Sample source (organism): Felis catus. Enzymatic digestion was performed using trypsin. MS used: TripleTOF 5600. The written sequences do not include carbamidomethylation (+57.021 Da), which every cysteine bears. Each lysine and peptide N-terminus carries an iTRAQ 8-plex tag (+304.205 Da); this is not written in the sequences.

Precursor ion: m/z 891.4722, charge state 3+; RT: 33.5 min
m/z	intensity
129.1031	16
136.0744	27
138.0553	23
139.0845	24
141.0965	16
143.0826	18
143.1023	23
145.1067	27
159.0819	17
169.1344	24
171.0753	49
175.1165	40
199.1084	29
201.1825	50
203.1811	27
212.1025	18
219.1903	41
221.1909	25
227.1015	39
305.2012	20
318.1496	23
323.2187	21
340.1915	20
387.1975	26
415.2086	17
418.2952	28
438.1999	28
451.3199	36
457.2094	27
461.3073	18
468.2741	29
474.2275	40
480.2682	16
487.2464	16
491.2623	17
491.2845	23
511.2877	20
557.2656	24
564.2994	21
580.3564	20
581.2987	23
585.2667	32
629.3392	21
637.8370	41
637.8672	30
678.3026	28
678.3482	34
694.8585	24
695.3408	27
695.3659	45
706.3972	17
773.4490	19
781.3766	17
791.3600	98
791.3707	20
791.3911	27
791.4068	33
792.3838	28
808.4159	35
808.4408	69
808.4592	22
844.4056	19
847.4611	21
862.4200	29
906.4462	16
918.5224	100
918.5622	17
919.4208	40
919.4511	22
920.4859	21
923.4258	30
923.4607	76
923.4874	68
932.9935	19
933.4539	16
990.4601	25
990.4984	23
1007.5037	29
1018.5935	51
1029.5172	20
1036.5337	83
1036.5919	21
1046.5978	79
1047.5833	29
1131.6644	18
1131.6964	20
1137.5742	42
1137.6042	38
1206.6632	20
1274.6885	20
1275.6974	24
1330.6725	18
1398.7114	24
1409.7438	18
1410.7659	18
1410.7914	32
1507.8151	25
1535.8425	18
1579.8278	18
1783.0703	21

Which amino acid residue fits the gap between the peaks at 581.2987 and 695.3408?
Gap 114.0421: asparagine (N), residue mass 114.0429.

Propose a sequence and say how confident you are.
RLSQEQIDNFTLDINTAYAR (prob. 99%)

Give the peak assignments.
- 136.07: Y immonium
- 175.12: y1
- 461.31: b1
- 581.30: y5
- 629.34: b8-17^2+
- 695.34: y6
- 791.41: y7-17
- 808.44: y7
- 906.45: y8-17
- 918.52: b5
- 923.46: y8
- 932.99: b13^2+
- 933.45: y16-18^2+
- 1018.59: a6
- 1036.53: y9
- 1046.60: b6
- 1137.60: y10
- 1274.69: b8
- 1275.70: b8 isotope
- 1398.71: y12
- 1507.82: a10
- 1535.84: b10

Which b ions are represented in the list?
b1, b5, b6, b8, b10 and b13.

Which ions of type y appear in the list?
y1, y5, y6, y7, y8, y9, y10 and y12.